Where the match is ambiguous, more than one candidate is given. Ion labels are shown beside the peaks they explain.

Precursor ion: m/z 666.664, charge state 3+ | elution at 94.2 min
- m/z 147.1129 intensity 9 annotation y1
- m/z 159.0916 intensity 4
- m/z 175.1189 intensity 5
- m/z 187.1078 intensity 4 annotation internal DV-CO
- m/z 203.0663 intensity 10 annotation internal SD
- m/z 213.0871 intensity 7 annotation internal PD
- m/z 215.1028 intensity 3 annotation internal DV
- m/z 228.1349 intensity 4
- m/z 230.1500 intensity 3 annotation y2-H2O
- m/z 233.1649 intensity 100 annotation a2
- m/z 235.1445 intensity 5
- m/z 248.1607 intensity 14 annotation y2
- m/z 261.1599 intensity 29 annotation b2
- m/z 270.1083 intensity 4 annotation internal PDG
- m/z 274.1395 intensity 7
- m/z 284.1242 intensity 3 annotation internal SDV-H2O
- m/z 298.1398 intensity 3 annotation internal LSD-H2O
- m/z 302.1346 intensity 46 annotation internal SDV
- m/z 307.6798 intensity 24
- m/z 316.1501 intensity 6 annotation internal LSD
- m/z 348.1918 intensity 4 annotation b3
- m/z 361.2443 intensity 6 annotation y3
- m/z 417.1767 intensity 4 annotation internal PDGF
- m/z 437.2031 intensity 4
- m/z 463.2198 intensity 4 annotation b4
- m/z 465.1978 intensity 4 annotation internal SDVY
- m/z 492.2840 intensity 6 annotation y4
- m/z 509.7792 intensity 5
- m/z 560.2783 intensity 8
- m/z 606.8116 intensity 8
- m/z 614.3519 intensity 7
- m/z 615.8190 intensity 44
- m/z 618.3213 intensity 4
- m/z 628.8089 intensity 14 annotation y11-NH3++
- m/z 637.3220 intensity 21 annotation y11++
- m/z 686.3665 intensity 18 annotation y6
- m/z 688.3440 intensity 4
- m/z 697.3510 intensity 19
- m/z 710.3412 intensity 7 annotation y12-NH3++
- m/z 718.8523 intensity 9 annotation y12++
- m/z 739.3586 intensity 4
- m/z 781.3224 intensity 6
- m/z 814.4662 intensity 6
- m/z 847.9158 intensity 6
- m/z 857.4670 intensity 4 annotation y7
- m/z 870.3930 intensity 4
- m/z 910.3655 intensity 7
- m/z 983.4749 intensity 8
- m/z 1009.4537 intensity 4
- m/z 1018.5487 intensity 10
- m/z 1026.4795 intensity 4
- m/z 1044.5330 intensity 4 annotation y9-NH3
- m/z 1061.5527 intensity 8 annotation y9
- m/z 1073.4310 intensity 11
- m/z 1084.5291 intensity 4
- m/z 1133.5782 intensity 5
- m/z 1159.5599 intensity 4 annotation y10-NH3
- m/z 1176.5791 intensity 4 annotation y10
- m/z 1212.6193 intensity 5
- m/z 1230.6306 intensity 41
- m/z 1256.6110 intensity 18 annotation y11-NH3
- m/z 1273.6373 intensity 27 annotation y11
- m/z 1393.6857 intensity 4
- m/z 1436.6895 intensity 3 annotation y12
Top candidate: FLSDVYPDGFK(+43.01)GHMLTK
Confidence in the match: 30%

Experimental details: The sample material stems from Homo sapiens. Digested with trypsin. Acquisition: HCD on Q Exactive HF.